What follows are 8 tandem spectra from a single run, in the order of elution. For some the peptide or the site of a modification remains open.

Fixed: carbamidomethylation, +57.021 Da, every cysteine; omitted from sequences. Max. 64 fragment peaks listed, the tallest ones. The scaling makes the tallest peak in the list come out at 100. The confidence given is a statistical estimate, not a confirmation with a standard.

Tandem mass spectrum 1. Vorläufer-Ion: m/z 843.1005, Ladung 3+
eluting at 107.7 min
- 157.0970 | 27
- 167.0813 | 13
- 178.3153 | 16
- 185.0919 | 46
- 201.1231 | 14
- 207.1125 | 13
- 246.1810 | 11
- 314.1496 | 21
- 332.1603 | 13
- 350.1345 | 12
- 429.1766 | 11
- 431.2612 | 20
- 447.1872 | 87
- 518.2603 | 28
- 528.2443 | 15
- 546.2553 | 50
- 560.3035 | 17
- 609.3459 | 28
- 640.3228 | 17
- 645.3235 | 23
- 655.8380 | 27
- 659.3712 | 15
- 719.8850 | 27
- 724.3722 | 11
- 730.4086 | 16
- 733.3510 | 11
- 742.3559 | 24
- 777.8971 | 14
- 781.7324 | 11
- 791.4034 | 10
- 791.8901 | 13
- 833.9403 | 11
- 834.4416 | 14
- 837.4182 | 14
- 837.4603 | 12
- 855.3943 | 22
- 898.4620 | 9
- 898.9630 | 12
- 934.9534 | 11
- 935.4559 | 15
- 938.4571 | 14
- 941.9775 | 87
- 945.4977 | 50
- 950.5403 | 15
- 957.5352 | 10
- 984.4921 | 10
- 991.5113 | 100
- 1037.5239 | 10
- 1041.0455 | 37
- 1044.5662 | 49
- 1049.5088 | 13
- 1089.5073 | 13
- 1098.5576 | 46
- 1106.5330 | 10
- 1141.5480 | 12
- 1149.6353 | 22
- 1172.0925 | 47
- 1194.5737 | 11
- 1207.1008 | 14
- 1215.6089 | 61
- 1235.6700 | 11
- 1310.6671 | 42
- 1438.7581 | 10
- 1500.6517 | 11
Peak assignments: 246.1810 (y2 +VK), 431.2612 (y4 +NA), 560.3035 (y5 +E), 659.3712 (y6 +V), 730.4086 (y7 +A), 945.4977 (y9 +TN), 1044.5662 (y10 +V), 1310.6671 (y12 +HE), 655.8380 (y12(2+)), 1438.7581 (y13 +K), 719.8850 (y13(2+)), 833.9403 (y15(2+) +LD), 898.4620 (y16(2+) +E), 941.9775 (y17(2+) +S), 991.5113 (y18(2+) +V), 1041.0455 (y19(2+) +V), 1098.5576 (y20(2+) +D), 1172.0925 (y21(2+) +F), 781.7324 (y21(3+)), 1215.6089 (y22(2+) +S), 185.0919 (b2 +PS), 332.1603 (b3 +F), 447.1872 (b4 +D), 546.2553 (b5 +V), 645.3235 (b6 +V), 1089.5073 (b10), 742.3559 (b13(2+) +KHE), 791.8901 (b14(2+) +V), 934.9534 (b17(2+) +TNA), 984.4921 (b18(2+) +V), 1141.5480 (b21(2+) +ENA), 1207.1008 (y22-NH3(2+)), 167.0813 (b2-H2O), 314.1496 (b3-H2O), 429.1766 (b4-H2O), 528.2443 (b5-H2O), 733.3510 (b13-H2O(2+)), 157.0970 (a2), 518.2603 (a5), 837.4182 (prec-NH3(3+)), 201.1231 (VT internal), 350.1345 (SFD internal), 834.4416 (y15(2+) iso1), 898.9630 (y16(2+) iso1), 935.4559 (b17(2+) iso1)
Proposed sequence: PSFDVVSELDKHEVTNAVENAVK
ID confidence: probable
Alternatives: none in contention
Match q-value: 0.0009; Precursor neutral mass: 2526.280 Da; Stretches of unproven order: L9-D10, H12-E13, T15-N16, N20-A21, V22-K23

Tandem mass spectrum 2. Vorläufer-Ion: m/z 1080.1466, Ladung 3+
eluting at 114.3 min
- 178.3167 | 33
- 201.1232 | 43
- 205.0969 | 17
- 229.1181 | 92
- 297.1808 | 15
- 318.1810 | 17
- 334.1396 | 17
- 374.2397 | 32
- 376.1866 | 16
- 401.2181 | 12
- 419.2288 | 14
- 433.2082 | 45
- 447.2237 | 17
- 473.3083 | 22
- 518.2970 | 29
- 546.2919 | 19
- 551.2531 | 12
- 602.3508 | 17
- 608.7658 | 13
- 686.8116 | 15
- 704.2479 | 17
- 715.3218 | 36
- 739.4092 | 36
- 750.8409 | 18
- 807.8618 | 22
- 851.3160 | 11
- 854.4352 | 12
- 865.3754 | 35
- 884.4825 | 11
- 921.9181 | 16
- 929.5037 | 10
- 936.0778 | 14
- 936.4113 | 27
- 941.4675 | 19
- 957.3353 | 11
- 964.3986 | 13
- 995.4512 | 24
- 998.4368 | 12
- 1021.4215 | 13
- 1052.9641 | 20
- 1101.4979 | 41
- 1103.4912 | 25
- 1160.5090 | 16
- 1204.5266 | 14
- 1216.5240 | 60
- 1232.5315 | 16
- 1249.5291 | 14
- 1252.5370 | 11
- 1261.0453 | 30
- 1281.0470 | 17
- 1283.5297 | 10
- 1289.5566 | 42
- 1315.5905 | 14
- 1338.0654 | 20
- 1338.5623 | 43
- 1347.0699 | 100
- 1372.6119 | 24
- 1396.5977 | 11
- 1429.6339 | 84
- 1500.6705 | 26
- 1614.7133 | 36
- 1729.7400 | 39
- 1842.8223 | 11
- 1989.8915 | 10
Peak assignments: 374.2397 (y3 +NIK), 473.3083 (y4 +V), 602.3508 (y5 +E), 739.4092 (y6 +H), 854.4352 (y7 +D), 941.4675 (y8 +S), 1101.4979 (y9 +C), 551.2531 (y9(2+)), 1216.5240 (y10 +D), 608.7658 (y10(2+)), 1315.5905 (y11 +V), 1372.6119 (y12 +G), 686.8116 (y12(2+)), 1429.6339 (y13 +G), 715.3218 (y13(2+)), 1500.6705 (y14 +A), 750.8409 (y14(2+)), 1614.7133 (y15 +N), 807.8618 (y15(2+)), 1729.7400 (y16 +D), 865.3754 (y16(2+)), 1842.8223 (y17 +I), 921.9181 (y17(2+)), 1989.8915 (y18 +F), 995.4512 (y18(2+)), 1052.9641 (y19(2+) +D), 1103.4912 (y20(2+) +T), 1160.5090 (y21(2+) +N), 1232.5315 (y23(2+) +GS), 1261.0453 (y24(2+) +G), 1289.5566 (y25(2+) +G), 1347.0699 (y26(2+) +N[+0.9840]), 229.1181 (b2 +VE), 376.1866 (b3 +F), 433.2082 (b4 +G), 546.2919 (b5 +L), 1249.5291 (b13), 1396.5977 (b14 +F), 1252.5370 (y24-NH3(2+)), 1281.0470 (y25-NH3(2+)), 1338.0654 (y26-H2O(2+)), 1338.5623 (y26-NH3(2+)), 201.1232 (a2), 518.2970 (a5), 205.0969 (FG internal), 318.1810 (FGL internal), 334.1396 (EFG internal), 447.2237 (EFGL internal)
Proposed sequence: VEFGLN[+0.9840]GGGSNTDFIDNAGGVDCSDHEVNIK
ID confidence: uncertain
Alternatives: VEFGIN[+0.9840]GGGSNTDFIDNAGGVDCSDHEVNIK - uncertain
I/L variants: identical fragment masses.
Precursor neutral mass: 3237.418 Da

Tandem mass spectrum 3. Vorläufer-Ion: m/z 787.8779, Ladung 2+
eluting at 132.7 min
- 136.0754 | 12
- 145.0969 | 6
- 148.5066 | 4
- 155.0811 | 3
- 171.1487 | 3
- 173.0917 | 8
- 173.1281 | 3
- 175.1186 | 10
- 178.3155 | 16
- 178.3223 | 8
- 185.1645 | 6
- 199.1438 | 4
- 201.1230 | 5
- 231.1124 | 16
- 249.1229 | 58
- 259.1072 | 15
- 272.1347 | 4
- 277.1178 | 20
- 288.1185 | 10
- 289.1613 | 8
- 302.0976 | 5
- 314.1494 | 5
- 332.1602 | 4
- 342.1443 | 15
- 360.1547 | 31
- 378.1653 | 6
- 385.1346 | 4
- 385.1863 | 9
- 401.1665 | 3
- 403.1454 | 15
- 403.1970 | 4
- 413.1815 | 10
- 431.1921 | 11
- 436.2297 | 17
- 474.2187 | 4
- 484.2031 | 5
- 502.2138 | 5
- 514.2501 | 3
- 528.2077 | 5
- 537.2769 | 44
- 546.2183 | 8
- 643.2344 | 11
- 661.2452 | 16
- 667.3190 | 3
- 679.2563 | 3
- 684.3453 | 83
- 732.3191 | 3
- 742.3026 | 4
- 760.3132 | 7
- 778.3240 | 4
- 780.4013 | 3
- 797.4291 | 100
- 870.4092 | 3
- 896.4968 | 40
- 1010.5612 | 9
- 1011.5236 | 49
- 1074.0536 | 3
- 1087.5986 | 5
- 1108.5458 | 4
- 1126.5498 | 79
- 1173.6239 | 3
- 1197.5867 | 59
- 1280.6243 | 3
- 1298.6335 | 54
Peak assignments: no ion series assigned
Proposed sequence: no peptide assigned
Precursor neutral mass: 1573.741 Da

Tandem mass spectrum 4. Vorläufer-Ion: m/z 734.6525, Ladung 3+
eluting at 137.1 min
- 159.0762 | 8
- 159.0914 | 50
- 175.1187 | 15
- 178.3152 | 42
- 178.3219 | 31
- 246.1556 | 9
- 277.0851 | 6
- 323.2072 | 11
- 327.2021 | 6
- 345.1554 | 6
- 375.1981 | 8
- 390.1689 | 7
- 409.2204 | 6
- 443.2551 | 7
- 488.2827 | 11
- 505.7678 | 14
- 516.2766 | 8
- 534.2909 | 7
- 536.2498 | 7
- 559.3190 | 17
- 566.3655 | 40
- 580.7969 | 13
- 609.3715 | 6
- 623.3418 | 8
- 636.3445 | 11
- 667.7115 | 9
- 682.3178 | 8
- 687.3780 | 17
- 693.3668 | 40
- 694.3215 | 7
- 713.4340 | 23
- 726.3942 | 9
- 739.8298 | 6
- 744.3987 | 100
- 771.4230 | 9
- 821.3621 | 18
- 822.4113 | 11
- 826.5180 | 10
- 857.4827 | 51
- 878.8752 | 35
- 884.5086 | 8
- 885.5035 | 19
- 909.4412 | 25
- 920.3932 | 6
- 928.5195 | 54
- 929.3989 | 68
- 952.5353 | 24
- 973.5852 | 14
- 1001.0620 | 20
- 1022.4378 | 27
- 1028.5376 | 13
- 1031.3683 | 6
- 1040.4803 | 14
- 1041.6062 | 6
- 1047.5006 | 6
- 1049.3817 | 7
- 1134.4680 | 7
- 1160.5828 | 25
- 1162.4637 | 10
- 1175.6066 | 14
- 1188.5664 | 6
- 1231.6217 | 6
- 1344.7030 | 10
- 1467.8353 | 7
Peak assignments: 175.1187 (y1 +R), 409.2204 (y3 +FS), 636.3445 (y6 +GGI), 693.3668 (y7 +G), 822.4113 (y8 +E), 909.4412 (y9 +S), 1040.4803 (y10 +M), 739.8298 (y14(2+)), 821.3621 (y15(2+) +Y), 878.8752 (y16(2+) +D), 929.3989 (y17(2+) +T), 1022.4378 (y18(2+) +W), 159.0762 (b2 +SA), 345.1554 (b3 +W), 1049.3817 (b9), 1162.4637 (b10 +I), 920.3932 (y17-H2O(2+)), 1031.3683 (b9-H2O), 1134.4680 (a10), 159.0914 (imm W)
Proposed sequence: SAWTDYDTSIMSEGGGIFSR + a sodium ion in place of a proton (+21.982 Da) (site open)
ID confidence: probable
Alternatives: none in contention
Precursor neutral mass: 2200.936 Da

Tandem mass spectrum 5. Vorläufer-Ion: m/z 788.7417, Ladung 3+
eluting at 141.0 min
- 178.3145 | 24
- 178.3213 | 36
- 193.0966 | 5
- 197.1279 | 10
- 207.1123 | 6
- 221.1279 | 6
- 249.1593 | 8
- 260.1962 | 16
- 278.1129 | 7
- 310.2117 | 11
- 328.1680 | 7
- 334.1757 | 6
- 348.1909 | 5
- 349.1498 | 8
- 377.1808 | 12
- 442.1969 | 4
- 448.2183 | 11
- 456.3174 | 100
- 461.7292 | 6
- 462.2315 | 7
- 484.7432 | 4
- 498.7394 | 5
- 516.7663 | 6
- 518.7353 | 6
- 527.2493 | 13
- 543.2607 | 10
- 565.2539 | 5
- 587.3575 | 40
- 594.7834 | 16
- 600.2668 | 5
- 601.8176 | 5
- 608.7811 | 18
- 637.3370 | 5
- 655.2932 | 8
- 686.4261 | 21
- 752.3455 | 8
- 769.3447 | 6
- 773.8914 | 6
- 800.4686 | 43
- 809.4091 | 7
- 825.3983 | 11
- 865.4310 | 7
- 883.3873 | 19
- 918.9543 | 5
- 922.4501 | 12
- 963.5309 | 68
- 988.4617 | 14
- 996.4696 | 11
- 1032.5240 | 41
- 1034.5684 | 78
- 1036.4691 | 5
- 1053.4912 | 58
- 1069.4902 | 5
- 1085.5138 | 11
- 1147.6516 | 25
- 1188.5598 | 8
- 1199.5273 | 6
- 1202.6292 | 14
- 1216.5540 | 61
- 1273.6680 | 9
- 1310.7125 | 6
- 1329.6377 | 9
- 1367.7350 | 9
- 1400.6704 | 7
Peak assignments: 260.1962 (y2 +IK), 456.3174 (y4 +PV), 587.3575 (y5 +M), 686.4261 (y6 +V), 800.4686 (y7 +N), 963.5309 (y8 +Y), 1034.5684 (y9 +A), 1147.6516 (y10 +I), 1310.7125 (y11 +Y), 1367.7350 (y12 +G), 565.2539 (b5), 769.3447 (b7 +GF), 883.3873 (b8 +N), 442.1969 (b8(2+)), 996.4696 (b9 +L), 498.7394 (b9(2+)), 1053.4912 (b10 +G), 527.2493 (b10(2+)), 1216.5540 (b11 +Y), 608.7811 (b11(2+)), 1329.6377 (b12 +I), 1400.6704 (b13 +A), 1036.4691 (b10-NH3), 518.7353 (b10-NH3(2+)), 1199.5273 (b11-NH3), 600.2668 (b11-NH3(2+)), 1188.5598 (a11), 197.1279 (PV internal), 278.1129 (YN internal), 310.2117 (PVI internal), 328.1680 (VMP internal), 334.1757 (LGY internal), 348.1909 (YIA internal), 349.1498 (AYN internal), 377.1808 (YNV internal), 448.2183 (NLGY internal), 462.2315 (IAYN internal)
Proposed sequence: MPHQAGFNLGYIAYNVMPVIK picked at isotope +1
ID confidence: secure
Alternatives: none in contention
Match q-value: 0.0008; Precursor neutral mass: 2363.203 Da (M+1 peak); Stretches of unproven order: M1-A5, G6-F7, P18-V19, I20-K21

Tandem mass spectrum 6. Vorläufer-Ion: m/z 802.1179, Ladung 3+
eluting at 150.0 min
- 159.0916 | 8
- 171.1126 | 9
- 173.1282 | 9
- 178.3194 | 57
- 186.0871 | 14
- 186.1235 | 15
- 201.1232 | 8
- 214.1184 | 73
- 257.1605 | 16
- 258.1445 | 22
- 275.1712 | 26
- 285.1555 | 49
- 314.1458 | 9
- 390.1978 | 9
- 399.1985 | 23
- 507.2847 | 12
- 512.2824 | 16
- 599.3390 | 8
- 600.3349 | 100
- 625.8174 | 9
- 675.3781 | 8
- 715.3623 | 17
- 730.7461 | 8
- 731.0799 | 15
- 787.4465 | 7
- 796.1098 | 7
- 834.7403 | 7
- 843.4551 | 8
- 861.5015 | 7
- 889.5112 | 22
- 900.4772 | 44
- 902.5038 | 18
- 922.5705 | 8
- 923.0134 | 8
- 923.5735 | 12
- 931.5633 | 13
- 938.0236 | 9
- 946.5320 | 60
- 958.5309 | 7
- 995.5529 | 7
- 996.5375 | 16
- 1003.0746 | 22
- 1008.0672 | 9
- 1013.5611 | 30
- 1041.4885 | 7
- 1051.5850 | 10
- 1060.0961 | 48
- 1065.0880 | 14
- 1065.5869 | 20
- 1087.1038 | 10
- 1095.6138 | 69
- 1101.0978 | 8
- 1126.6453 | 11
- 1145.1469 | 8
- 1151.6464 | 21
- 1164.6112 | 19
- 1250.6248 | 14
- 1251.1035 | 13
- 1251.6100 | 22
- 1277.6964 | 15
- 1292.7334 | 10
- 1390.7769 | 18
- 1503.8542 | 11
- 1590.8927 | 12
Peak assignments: 931.5633 (y9), 1151.6464 (y11 +GY), 902.5038 (y19(2+)), 599.3390 (b5), 996.5375 (b10), 201.1232 (y4-NH3(2+))
Proposed sequence: KDLELPVSGGVGVGYGMVLIGTLK picked at isotope +2
ID confidence: uncertain
Alternatives: none in contention
Precursor neutral mass: 2403.332 Da (M+2 peak)

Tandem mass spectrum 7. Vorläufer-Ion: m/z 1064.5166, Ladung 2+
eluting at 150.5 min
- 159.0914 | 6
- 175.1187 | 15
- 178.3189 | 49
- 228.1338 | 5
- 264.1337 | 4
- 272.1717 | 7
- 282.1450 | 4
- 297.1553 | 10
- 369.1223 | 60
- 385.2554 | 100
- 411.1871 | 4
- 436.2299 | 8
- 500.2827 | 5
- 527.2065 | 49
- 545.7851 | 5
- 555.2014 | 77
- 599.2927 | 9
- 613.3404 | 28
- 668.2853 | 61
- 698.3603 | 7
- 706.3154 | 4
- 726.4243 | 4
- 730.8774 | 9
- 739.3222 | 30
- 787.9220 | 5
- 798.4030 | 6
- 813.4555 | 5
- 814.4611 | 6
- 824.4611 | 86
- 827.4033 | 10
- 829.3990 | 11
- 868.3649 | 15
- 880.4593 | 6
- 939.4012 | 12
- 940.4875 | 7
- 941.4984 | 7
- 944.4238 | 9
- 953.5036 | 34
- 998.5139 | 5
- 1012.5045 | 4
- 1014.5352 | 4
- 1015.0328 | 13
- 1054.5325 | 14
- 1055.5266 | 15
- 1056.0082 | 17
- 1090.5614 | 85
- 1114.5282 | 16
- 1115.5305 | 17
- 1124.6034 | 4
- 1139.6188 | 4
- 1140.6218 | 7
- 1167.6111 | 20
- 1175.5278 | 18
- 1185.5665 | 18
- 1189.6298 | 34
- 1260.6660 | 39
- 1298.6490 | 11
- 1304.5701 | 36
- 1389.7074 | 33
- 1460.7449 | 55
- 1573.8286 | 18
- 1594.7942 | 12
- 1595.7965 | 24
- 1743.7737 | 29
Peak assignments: 175.1187 (y1 +R), 385.2554 (y3 +PL), 500.2827 (y4 +D), 824.4611 (y7 +PLN), 953.5036 (y8 +E), 1090.5614 (y9 +H), 545.7851 (y9(2+)), 1189.6298 (y10 +V), 1260.6660 (y11 +A), 1389.7074 (y12 +E), 1460.7449 (y13 +A), 730.8774 (y13(2+)), 1573.8286 (y14 +L), 880.4593 (y15(2+) +W), 369.1223 (b3 +CPQ[-17.0265]), 555.2014 (b4 +W), 668.2853 (b5 +L), 739.3222 (b6 +A), 868.3649 (b7 +E), 939.4012 (b8 +A), 1175.5278 (b10 +VH), 1304.5701 (b11 +E), 1743.7737 (b15), 527.2065 (a4), 1056.0082 (prec-NH3(2+)), 228.1338 (LN internal), 159.0914 (imm W)
Proposed sequence: CPQ[-17.0265]WLAEAVHEPLNDPLR
ID confidence: favoured
Alternatives: none in contention
Precursor neutral mass: 2127.019 Da

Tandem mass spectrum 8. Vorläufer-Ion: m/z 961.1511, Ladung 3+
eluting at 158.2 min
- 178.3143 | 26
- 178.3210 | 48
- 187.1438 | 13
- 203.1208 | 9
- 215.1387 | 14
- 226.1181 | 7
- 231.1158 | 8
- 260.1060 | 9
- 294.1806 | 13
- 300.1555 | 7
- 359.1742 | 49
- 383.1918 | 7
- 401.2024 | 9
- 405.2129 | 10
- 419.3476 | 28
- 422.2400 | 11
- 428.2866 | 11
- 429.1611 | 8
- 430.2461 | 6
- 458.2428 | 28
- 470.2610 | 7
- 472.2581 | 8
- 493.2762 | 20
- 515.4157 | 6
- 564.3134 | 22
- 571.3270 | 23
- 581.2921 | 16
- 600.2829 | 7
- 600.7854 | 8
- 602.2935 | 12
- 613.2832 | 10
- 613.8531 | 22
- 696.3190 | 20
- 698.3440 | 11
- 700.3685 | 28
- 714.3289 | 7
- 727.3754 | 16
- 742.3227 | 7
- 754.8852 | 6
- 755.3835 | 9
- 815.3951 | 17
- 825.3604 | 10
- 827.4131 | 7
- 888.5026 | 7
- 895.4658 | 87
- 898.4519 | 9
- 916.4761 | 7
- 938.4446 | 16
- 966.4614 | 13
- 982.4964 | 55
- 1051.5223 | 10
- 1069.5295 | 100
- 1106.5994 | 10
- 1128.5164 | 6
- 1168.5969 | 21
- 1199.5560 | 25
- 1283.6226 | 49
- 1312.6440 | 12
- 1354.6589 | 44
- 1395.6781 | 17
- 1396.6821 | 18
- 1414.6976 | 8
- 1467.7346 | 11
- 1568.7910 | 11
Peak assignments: 294.1806 (y2 +FK), 422.2400 (y3 +Q), 493.2762 (y4 +A), 564.3134 (y5 +A), 727.3754 (y6 +Y), 895.4658 (y8 +PA), 982.4964 (y9 +S), 1069.5295 (y10 +S), 1168.5969 (y11 +V), 1283.6226 (y12 +D), 1354.6589 (y13 +A), 1467.7346 (y14 +I), 1568.7910 (y15 +T), 231.1158 (b2 +VM), 359.1742 (b3 +Q), 458.2428 (b4 +V), 571.3270 (b5 +L), 700.3685 (b6 +E), 815.3951 (b7 +D), 1128.5164 (b10 +PTD), 1199.5560 (b11 +A), 1312.6440 (b12 +L), 405.2129 (y3-NH3), 1051.5223 (y10-H2O), 1395.6781 (b13-H2O), 203.1208 (a2), 430.2461 (a4), 187.1438 (LT-CO internal), 215.1387 (LT internal), 260.1060 (MQ internal), 300.1555 (DAL internal), 401.2024 (TDAL internal), 429.1611 (DPTD internal), 470.2610 (QVLE internal), 472.2581 (MQVL internal), 602.2935 (PAYAAQ internal), 1396.6821 (b13-H2O iso1)
Proposed sequence: VMQVLEDPTDALTIADVSSPAYAAQFK picked at isotope +1
ID confidence: secure
Alternatives: none in contention
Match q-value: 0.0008; Precursor neutral mass: 2880.431 Da (M+1 peak); Stretches of unproven order: V1-M2, P8-D10, P20-A21, F26-K27

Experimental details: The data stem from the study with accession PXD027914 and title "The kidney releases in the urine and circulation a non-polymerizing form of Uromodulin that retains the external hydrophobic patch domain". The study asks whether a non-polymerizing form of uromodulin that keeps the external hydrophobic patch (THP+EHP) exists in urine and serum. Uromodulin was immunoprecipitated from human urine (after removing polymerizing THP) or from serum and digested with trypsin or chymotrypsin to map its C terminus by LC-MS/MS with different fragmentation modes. Experimental condition: organism: Homo sapiens; method: Orbitrap Fusion Lumos, trypsin digest, EThcD. Proteolysis: trypsin. Precursor fragmentation: HCD.